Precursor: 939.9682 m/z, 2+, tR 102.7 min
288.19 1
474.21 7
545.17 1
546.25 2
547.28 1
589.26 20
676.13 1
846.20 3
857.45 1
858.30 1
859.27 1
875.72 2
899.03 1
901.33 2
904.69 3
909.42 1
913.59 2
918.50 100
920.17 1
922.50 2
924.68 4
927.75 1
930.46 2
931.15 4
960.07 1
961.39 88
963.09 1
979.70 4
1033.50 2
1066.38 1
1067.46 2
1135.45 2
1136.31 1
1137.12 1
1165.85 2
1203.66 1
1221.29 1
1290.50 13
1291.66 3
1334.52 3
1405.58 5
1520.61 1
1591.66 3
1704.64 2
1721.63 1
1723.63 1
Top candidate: [+229.1629]-EDDSGLDPYIQELR
Confidence in the match: secure, 99%
Calculated mass: 1877.9210 Da
Matched intensity: 83%
Cleavages seen: 6 of 13
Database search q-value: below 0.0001
Source protein: Uroporphyrinogen-III synthase (Uros, P51163)
Residues: 11-24
Observed mass: 1877.922 Da
Annotation:
b2: 474.21
b3: 589.26
b6: 846.20
y7-NH3: 901.33
y7: 918.50
p-H2O^2: 931.15
b7: 961.39
y8: 1033.50
y11: 1290.50
y11 13C: 1291.66
b10: 1334.52
y12: 1405.58
b12: 1591.66

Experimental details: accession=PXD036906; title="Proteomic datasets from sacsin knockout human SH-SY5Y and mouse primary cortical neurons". Organism(s): Mus musculus. Proteolysis was carried out with trypsin. Fragmentation used: CID. The fragment scans are low resolution (about ±0.5 m/z).